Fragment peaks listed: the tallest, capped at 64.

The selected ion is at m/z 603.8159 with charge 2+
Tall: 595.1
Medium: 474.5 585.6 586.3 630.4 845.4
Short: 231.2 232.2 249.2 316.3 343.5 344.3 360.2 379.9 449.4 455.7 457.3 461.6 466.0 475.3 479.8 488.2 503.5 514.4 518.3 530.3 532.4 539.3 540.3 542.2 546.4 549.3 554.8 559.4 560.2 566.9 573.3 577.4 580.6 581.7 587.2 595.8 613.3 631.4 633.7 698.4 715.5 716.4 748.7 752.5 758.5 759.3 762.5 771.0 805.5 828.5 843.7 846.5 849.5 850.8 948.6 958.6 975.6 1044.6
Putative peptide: FTISQGVNQGR 99%
Modified residues: none; Theoretical neutral mass: 1205.6153 Da; Cleavages seen: 8 of 10; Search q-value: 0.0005; Measured neutral mass: 1205.617 Da; Residues the ladder does not order: F1-T2, G10-R11
Peak identities: 231.2 b2-H2O, 232.2 y2, 249.2 b2, 344.3 b3-H2O, 360.2 y3, 449.4 b4, 457.3 y4-NH3, 474.5 y4, 475.3 y4 isotope, 479.8 y9²⁺, 559.4 b5-H2O, 573.3 y5, 577.4 b5, 595.1 p-H2O²⁺, 613.3 y6-NH3, 630.4 y6, 715.5 b7-H2O, 758.5 y7, 828.5 y8-NH3, 845.4 y8, 846.5 y8 isotope, 975.6 b9

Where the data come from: Species listed for the study: Bathymodiolus thermophilus and Bathymodiolus azoricus. Sample details: material: gill tissue. The protease here was trypsin. The fragment scans are low resolution (about ±0.5 m/z).